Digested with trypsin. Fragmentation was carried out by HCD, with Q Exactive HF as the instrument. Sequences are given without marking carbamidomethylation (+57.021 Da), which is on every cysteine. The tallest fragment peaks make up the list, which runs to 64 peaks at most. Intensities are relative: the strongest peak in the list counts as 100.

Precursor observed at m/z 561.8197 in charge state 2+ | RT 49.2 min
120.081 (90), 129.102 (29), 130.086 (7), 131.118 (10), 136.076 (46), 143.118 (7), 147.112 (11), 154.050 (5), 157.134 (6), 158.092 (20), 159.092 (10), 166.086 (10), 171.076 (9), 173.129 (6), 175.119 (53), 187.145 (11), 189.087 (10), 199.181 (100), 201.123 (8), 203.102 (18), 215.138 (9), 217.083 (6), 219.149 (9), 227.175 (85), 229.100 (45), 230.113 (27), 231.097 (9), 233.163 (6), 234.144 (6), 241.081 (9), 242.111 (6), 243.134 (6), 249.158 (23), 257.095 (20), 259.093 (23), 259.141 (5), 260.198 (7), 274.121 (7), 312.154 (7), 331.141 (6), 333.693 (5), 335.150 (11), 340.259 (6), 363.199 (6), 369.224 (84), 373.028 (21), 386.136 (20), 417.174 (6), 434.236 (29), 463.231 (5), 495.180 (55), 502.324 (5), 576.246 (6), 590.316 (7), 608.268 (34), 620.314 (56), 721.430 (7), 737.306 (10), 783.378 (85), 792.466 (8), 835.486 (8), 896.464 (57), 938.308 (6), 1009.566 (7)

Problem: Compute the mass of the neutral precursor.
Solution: Using (m/z − 1.00728) × 2, the mass is 1121.625 Da.

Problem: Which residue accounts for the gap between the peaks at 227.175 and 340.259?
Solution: Spacing 113.084 -> leucine or isoleucine (L/I), residue mass 113.084.

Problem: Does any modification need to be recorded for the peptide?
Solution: None to report.

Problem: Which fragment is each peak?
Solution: y1+ +R at 175.12 | y3+ +ST at 363.20 | y4+ +A at 434.24 | y5+ +W at 620.31 | y6+ +Y at 783.38 | y7+ +I at 896.46 | b2+ +LL at 227.18 | b3+ +I at 340.26 | y1-NH3+ at 158.09 | y2-NH3+ at 259.14 | a2+ at 199.18 | int(ST-H2O) at 171.08 | int(ST) at 189.09 | int(IYW) at 463.23 | imm. Y at 136.08 | imm. W at 159.09

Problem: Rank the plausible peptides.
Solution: LLIYWASTR
Confidence: very strong
Also possible: none

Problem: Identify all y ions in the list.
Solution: y1, y3, y4, y5, y6 and y7.

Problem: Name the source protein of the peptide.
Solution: Immunoglobulin kappa variable 4-1 (IGKV4-1, P06312, Homo sapiens), residues 72 to 80; number of other genes with the same peptide: 14.

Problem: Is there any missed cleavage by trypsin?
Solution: It has none.